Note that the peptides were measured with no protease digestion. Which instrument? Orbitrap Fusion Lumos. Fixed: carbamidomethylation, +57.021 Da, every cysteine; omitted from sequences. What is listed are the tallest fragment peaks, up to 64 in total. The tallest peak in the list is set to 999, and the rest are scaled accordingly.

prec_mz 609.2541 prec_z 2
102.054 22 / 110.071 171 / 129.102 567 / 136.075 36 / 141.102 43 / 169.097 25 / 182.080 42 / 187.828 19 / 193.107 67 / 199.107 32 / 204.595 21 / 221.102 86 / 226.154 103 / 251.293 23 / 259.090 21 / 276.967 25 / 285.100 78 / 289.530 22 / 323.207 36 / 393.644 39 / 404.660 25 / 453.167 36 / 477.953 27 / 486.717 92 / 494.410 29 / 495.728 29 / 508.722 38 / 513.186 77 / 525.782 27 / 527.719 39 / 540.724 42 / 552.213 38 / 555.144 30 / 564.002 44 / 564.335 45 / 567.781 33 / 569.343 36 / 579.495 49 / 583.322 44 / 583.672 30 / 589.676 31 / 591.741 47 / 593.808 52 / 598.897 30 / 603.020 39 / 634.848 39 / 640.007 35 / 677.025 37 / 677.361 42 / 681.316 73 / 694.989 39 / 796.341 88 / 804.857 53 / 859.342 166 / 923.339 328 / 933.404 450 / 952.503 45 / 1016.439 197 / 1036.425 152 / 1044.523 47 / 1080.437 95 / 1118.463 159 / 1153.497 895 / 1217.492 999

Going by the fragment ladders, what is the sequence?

The neutral mass of the precursor (m/z 609.2541, 2+) is 1216.494 Da.

Beginning at water plus a proton (19.018), read the y ions from the C-terminus:
y1 182.080: +163.062 = Y
y? 681.316: +499.236 = an unresolved gap
y? 796.341: +115.025 = D
y? 933.404: +137.063 = H
y? 1080.437: +147.033 = M(+15.99)
Remainder from the last y ion to MH+: 137.06 = H

b series | from N-terminus | start H+ (1.007):
b2 285.100: +284.093 = a gap that fits H + M(+15.99) (order open)
b? 923.339: +638.239 = an unresolved gap
b? 1036.425: +113.086 = L/I
Spacing between the final b ion and MH+ minus water: 163.07 = Y

Joining the ladders at b 923.339 and y 681.316: 386.15 = an unresolved gap

That gives HM[Oxidation]HD<gap 386.15>LY; these steps do not settle the rest. Any L could be I.

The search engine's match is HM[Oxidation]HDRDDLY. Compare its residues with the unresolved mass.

386.15 Da is RDD, whose residues add up to 386.155.
Its calculated mass is 1216.493 Da, and the precursor gives 1216.494.

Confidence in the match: high, 99%
Peaks accounted for: [(1217.492, "prec"), (933.404, "y7"), (923.339, "b7"), (1016.439, "y8-CH4SO"), (110.071, "Imm-H"), (859.342, "b7-CH4SO"), (1036.425, "b8"), (1080.437, "y8"), (796.341, "y6"), (221.102, "b2-CH4SO"), (285.100, "b2"), (681.316, "y5"), (540.724, "y8(2+)"), (182.080, "y1"), (508.722, "y8-CH4SO(2+)"), (453.167, "b7-H2O(2+)"), (136.075, "Imm-Y"), (404.660, "b6(2+)")]